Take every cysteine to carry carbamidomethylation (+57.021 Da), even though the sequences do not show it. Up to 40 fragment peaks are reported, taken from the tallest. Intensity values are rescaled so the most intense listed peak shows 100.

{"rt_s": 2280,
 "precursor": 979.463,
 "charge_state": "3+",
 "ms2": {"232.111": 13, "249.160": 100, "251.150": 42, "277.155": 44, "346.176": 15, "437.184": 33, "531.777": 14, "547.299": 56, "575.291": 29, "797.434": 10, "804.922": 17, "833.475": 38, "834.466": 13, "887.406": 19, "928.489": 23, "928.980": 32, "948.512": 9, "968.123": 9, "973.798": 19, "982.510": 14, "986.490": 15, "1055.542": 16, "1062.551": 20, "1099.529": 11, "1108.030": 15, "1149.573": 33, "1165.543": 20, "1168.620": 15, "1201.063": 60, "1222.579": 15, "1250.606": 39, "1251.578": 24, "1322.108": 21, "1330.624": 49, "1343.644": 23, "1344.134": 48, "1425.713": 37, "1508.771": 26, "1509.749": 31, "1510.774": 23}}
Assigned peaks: y7 at 833.475 | y8 at 948.512 | y15 2+ at 928.489 | y18 2+ at 1108.030 | y19 2+ at 1165.543 | y20 2+ at 1201.063 | y21 2+ at 1250.606 | y22 2+ at 1330.624 | y22 3+ at 887.406 | b2 at 277.155 | b3 at 437.184 | y18-NH3 2+ at 1099.529 | y22-NH3 2+ at 1322.108 | a2 at 249.160 | precursor-NH3 3+ at 973.798
Peptide candidates:
1. YICVADEDDYRDFVNLDHAHSLLR | fairly high, 90%
Modified residues: only the fixed ones | Calculated mass: 2935.3559 Da | Intensity explained: 46% | Species: Homo sapiens

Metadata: The sample analysed here came from Homo sapiens. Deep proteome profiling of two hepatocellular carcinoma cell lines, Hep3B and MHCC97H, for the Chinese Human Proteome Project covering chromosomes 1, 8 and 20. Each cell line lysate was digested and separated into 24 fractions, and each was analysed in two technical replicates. Recorded for this sample: run type: fraction series; strain: MHCC97H; material: cells; health: hepatocellular carcinoma; method: Q Exactive, data-dependent LC-MS/MS; fraction: fraction 9. Precursor fragmentation: HCD.